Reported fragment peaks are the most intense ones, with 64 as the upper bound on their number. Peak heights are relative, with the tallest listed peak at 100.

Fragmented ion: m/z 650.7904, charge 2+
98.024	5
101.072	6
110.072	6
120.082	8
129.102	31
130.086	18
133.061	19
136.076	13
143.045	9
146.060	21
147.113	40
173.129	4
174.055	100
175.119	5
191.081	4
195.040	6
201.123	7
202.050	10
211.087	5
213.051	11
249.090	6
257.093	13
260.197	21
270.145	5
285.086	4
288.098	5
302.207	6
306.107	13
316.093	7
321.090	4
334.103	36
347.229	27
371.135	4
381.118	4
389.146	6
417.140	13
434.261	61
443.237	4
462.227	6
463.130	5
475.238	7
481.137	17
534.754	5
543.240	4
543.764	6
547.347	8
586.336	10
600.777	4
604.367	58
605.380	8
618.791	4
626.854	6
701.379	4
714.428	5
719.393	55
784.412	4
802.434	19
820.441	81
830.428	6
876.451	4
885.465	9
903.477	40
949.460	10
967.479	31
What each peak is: y(1)+ = 147.113; y(2)+ = 260.197; y(3)+ = 347.229; y(4)+ = 434.261; y(5)+ = 547.347; y(6)+ = 604.367; y(7)+ = 719.393; y(8)+ = 820.441; y(9)+ = 967.479; b(2)+ = 334.103; b(3)+ = 481.137; y(1)-H2O+ = 129.102; y(1)-NH3+ = 130.086; y(7)-H2O+ = 701.379; y(8)-H2O+ = 802.434; y(9)-CH4SO+ = 903.477; y(9)-H2O+ = 949.460; y(9)-H2O++ = 475.238; b(2)-H2O+ = 316.093; b(3)-CH4SO+ = 417.140; b(3)-H2O+ = 463.130; a(2)+ = 306.107; precursor-CH4SO++ = 618.791; IS-CO internal = 173.129; IS internal = 201.123; M(ox)T internal = 249.090
Proposed sequence: DW(diox)M(ox)TDGISSLK
Match confidence: probable, 90%
Runners-up: -
Monoisotopic mass: 1299.5653 Da; Intensity explained: 63%; Source protein: Apolipoprotein C-III (APOC3, A0A452S109); Measured neutral mass: 1299.566 Da; Order not fixed by the main ion series: D1-W2

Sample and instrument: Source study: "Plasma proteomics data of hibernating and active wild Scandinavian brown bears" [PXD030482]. Sampled organism(s): Ursus arctos arctos. Recorded for this sample: material: blood plasma (EDTA); extract: 50K MWCO filter permeate. Digestion: trypsin. Fragmentation: HCD; instrument: Q Exactive HF.